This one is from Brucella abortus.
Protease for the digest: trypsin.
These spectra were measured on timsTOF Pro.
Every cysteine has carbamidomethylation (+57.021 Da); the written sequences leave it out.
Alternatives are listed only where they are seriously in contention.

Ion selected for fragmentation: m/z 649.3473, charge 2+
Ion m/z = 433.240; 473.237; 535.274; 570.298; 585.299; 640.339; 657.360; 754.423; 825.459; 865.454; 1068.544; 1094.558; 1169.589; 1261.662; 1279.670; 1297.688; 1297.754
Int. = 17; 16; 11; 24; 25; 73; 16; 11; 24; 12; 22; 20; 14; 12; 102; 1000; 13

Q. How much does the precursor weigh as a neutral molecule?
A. With 1.00728 as the proton mass, (m/z − 1.00728) × 2 = 1296.680 Da.

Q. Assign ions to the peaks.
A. {"y5": 433.240, "y6": 570.298, "y8": 754.423, "y9": 825.459, "y12": 1068.544, "y13": 1169.589, "y13^2": 585.299, "b5": 473.237, "b7": 657.360, "b9": 865.454, "b12": 1094.558, "precursor-H2O^2": 640.339, "precursor": 1297.688}

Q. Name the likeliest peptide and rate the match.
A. KTGADAIAHGATGK (0.99)

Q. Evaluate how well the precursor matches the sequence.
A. The calculated m/z comes out at 649.3466, for an error of +1.1 ppm.

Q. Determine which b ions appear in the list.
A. b5, b7, b9 and b12.

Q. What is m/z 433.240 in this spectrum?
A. For m/z 433.240, the assignment is y5: the last 5 residues (GATGK), charge 1+.